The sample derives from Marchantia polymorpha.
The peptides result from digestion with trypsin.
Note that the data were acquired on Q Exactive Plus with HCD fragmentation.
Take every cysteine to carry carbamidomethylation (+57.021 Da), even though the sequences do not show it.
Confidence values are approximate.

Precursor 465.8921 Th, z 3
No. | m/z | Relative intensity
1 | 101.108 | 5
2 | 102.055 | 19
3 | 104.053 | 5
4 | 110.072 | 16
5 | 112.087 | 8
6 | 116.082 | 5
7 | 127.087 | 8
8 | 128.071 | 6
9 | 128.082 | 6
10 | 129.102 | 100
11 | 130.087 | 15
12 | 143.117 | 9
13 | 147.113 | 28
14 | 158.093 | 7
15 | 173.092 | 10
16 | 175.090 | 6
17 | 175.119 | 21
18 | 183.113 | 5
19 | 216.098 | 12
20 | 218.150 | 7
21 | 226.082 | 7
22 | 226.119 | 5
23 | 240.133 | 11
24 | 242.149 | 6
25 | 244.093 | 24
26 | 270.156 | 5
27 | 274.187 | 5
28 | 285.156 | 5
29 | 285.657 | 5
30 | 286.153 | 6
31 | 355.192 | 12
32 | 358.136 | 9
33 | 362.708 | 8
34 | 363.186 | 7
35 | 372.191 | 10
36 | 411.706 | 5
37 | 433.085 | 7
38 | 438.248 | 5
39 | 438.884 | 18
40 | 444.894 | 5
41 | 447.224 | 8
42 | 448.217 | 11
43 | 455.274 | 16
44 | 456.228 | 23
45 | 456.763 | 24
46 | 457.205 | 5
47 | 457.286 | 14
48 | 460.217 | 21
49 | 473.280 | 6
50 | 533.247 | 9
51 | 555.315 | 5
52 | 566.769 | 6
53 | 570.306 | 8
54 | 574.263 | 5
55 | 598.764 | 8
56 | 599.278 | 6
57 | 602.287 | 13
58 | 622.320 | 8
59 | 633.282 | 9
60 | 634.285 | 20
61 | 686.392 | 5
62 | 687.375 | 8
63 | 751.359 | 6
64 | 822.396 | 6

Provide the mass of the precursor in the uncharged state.
1394.654 Da, i.e. (m/z − 1.00728) × 3.

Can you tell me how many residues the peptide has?
Its length is 12 residues.

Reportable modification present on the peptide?
Yes. Modification entry: oxidation on M10.

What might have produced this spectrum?
KAMNEAEKEM(ox)AK
Estimated confidence: 99%

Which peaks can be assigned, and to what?
a1	101.108
imm(E)	102.055
imm(M)	104.053
y1-H2O	129.102
y1-NH3	130.087
y1	147.113
b2-NH3	183.113
y2	218.150
y7++	411.706
parent-NH3+++	460.217
y9++	533.247
y10-CH4SO++	566.769
b5	574.263
y10++	598.764
y11-CH4SO++	602.287
y5	622.320
y11++	634.285
y6	751.359
y7	822.396

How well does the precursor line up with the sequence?
Taking 465.8917 as the calculated m/z, the error equals +0.8 ppm.